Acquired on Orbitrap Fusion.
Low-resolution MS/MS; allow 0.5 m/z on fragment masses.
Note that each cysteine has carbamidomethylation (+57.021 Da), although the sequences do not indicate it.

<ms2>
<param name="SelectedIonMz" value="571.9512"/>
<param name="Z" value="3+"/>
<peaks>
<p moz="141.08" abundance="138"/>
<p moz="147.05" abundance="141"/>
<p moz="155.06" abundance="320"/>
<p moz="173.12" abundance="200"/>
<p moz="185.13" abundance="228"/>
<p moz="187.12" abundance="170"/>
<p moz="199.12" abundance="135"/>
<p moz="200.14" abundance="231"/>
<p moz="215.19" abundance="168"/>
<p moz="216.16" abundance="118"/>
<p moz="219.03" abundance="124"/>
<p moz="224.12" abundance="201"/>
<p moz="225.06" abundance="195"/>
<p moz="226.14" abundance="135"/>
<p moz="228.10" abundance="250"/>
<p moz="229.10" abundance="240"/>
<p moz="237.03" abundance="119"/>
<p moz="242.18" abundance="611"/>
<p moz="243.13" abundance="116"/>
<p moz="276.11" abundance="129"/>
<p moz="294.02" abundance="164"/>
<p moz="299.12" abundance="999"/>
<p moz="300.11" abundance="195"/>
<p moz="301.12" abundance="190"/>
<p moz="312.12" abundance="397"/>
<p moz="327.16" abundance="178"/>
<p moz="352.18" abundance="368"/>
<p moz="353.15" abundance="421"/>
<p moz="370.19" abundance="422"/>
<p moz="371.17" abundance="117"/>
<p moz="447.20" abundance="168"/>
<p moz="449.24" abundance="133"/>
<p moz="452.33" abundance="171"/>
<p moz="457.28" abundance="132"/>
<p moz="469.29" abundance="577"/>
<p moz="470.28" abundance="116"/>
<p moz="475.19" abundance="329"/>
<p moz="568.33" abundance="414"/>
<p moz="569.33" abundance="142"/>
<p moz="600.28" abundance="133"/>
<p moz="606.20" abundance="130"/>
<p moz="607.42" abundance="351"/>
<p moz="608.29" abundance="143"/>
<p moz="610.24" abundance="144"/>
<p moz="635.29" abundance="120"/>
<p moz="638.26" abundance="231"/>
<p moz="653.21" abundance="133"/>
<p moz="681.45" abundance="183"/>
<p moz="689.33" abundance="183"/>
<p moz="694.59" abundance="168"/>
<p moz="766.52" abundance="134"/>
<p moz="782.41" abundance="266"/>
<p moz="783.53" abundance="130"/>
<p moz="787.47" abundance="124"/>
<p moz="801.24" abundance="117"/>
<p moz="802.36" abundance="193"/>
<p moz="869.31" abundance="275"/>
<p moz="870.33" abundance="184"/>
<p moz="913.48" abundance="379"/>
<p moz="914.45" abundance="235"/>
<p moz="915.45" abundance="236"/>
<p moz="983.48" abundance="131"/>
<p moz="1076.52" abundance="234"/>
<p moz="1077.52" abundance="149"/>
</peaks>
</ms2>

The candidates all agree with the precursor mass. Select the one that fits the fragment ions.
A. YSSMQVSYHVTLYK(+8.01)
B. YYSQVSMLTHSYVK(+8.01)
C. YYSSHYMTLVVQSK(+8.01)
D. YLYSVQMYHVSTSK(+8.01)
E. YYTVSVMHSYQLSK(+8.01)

YYSSHYMTLVVQSK(+8.01), labeled C. Matched b and y ions: 5 for A, 4 for B, 16 for C, 4 for D and 5 for E.

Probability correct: 99%
Interpreted peaks: 155.06 y1; 242.18 y2; 370.19 y3; 469.29 y4; 568.33 y5; 681.45 y6; 782.41 y7; 913.48 y8; 457.28 y8++; 1076.52 y9; 607.42 y10++; 694.59 y12++; 327.16 b2; 638.26 b5; 801.24 b6; 224.12 y2-H2O; 352.18 y3-H2O; 353.15 y3-NH3; 299.12 a2; 610.24 a5; 371.17 y3 isotope; 470.28 y4 isotope; 569.33 y5 isotope; 783.53 y7 isotope; 914.45 y8 isotope; 1077.52 y9 isotope